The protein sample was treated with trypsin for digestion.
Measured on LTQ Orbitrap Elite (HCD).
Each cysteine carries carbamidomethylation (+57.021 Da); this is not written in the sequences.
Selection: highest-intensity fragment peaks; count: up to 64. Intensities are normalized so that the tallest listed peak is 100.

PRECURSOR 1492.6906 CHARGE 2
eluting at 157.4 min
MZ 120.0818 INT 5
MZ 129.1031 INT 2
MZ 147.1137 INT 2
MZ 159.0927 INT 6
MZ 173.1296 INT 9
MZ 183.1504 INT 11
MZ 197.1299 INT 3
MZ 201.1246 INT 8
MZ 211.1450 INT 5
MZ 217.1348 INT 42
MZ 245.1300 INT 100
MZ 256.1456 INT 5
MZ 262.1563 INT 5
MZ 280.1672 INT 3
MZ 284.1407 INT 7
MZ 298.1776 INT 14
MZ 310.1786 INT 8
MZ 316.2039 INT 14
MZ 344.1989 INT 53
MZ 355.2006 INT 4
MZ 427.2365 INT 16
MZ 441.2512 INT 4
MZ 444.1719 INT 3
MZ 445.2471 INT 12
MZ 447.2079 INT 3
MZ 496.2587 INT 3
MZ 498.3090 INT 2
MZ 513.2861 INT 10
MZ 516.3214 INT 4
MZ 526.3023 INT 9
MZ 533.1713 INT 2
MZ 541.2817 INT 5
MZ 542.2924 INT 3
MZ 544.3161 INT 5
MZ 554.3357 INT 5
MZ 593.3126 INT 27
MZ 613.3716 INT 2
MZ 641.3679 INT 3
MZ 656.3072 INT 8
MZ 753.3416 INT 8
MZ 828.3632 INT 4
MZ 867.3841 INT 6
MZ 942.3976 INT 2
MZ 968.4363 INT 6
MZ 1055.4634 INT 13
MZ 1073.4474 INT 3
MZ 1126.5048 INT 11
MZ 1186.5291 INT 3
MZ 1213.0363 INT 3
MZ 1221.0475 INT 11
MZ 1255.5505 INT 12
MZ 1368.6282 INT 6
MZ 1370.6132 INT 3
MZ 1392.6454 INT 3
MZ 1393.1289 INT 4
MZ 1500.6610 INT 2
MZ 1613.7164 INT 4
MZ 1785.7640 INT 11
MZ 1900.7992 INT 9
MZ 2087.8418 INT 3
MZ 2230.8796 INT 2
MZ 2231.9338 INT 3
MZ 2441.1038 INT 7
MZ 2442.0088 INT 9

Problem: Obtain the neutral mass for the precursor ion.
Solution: The neutral mass is 2983.367 Da, from (m/z − 1.00728) × 2.

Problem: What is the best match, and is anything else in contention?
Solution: TVPFVPISGWN(deam)GDNMIEASTNCPWYK (0.98)

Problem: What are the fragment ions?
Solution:
| m/z | ion |
|---|---|
| 245.1300 | PF internal |
| 344.1989 | VPF internal |
| 217.1348 | PF-CO internal |
| 593.3126 | y4+ |
| 427.2365 | b4-H2O+ |
| 298.1776 | b3+ |
| 1055.4634 | y8+ |
| 445.2471 | b4+ |
| 1255.5505 | y10+ |
| 1126.5048 | y9+ |
| 1785.7640 | y15+ |
| 1221.0475 | y21++ |
| 183.1504 | PI-CO internal |
| 1900.7992 | y16+ |
| 526.3023 | b5-H2O+ |
| 173.1296 | a2+ |
| 310.1786 | y2+ |
| 656.3072 | PISGWN(deam) internal |
| 753.3416 | y5+ |
| 201.1246 | b2+ |
| 284.1407 | PW internal |
| 968.4363 | y7+ |
| 867.3841 | y6+ |
| 159.0927 | imm W |
| 1368.6282 | y11+ |
| 211.1450 | PI internal |
| 120.0818 | imm F |
| 544.3161 | b5+ |
| 541.2817 | PISGW internal |
| 554.3357 | PFVPI internal |
| 256.1456 | PW-CO internal |
| 1613.7164 | y13+ |
| 355.2006 | PISG internal |
| 516.3214 | a5+ |
| 441.2512 | PFVP internal |
| 280.1672 | b3-H2O+ |
| 641.3679 | b6+ |
| 496.2587 | y3+ |
| 1392.6454 | y24++ |
| 444.1719 | CPW internal |
| 447.2079 | PWY internal |
| 197.1299 | VP internal |
| 129.1031 | y1-H2O+ |
| 942.3976 | y16-NH3++ |
| 147.1137 | y1+ |
| 613.3716 | a6+ |

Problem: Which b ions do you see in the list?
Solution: b2, b3, b4, b5 and b6.

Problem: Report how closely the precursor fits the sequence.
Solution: We calculate m/z 1492.6833, so the error is +4.9 ppm.

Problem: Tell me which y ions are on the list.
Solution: y1, y2, y3, y4, y5, y6, y7, y8, y9, y10, y11, y13, y15, y16, y21 and y24.